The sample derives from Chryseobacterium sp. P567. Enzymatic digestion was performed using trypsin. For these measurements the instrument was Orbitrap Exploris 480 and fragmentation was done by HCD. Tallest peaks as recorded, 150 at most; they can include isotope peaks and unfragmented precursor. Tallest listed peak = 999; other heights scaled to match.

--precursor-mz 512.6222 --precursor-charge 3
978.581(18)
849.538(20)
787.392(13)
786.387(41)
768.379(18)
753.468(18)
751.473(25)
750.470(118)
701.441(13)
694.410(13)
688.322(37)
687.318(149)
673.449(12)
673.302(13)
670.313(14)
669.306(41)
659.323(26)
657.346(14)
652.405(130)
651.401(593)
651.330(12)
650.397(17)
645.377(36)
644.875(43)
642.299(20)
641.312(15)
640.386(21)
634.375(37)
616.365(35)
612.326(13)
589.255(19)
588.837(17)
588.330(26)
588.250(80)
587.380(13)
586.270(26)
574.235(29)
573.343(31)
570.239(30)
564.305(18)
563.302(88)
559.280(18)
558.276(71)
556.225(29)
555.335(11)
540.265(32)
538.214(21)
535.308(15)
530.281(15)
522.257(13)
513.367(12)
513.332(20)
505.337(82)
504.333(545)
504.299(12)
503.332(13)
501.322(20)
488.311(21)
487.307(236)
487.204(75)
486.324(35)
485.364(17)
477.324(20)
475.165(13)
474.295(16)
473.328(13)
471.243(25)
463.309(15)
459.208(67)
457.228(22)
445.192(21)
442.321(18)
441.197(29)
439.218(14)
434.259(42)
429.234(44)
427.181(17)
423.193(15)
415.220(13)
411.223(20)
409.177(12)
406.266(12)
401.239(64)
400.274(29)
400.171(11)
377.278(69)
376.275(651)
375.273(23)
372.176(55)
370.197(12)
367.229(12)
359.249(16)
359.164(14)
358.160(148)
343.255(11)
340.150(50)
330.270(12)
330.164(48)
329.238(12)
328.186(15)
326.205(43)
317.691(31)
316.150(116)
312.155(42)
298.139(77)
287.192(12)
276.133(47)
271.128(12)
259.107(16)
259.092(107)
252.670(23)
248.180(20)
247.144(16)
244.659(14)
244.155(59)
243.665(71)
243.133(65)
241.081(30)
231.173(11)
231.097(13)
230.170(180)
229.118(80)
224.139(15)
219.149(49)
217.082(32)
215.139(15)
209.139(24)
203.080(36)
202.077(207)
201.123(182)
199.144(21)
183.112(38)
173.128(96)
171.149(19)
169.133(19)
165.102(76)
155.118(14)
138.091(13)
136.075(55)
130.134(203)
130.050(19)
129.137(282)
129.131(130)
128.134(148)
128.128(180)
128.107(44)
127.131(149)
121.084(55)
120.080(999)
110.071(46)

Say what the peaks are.
376.275 -> y1 +K(+229.16), 504.333 -> y2 +Q, 252.670 -> y2(2+), 651.401 -> y3 +F, 326.205 -> y3(2+), 750.470 -> y4 +V, 849.538 -> y5 +V, 978.581 -> y6 +E, 201.123 -> b2 +VT, 316.150 -> b3 +D, 429.234 -> b4 +I, 558.276 -> b5 +E, 687.318 -> b6 +E, 786.387 -> b7 +V, 359.249 -> y1-17, 486.324 -> y2-18, 487.307 -> y2-17, 244.155 -> y2-17(2+), 634.375 -> y3-17, 317.691 -> y3-17(2+), 367.229 -> y4-17(2+), 183.112 -> b2-18, 298.139 -> b3-18, 411.223 -> b4-18, 540.265 -> b5-18, 669.306 -> b6-18, 768.379 -> b7-18, 173.128 -> a2, 401.239 -> a4, 530.281 -> a5, 659.323 -> a6, 171.149 -> int(VV-28), 199.144 -> int(VV), 215.139 -> int(IE-28), 217.082 -> int(TD), 219.149 -> int(VF-28), 229.118 -> int(DI), 231.097 -> int(EE-28), 241.081 -> int(EE-18), 243.133 -> int(IE), 247.144 -> int(VF), 259.092 -> int(EE), 276.133 -> int(FQ), 312.155 -> int(TDI-18), 328.186 -> int(EVV), 330.164 -> int(TDI), 340.150 -> int(DIE-18), 358.160 -> int(DIE), 372.176 -> int(IEE), 457.228 -> int(EEVV), 459.208 -> int(TDIE), 471.243 -> int(IEEV), 487.204 -> int(DIEE), 120.080 -> imm. F, 230.170 -> intact tag, 127.131 -> reporter ion, 128.128 -> reporter ion, 128.134 -> reporter ion, 129.131 -> reporter ion, 129.137 -> reporter ion, 130.134 -> reporter ion, 121.084 -> imm. F M+1, 231.173 -> intact tag M+1, 244.659 -> y2-17(2+) M+1, 359.164 -> int(DIE) M+1, 377.278 -> y1 M+1, 488.311 -> y2-17 M+1, 505.337 -> y2 M+1, 559.280 -> b5 M+1, 652.405 -> y3 M+1, 670.313 -> b6-18 M+1, 688.322 -> b6 M+1, 751.473 -> y4 M+1, 787.392 -> b7 M+1

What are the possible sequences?
VTDIEEVVFQK(+229.16), 99%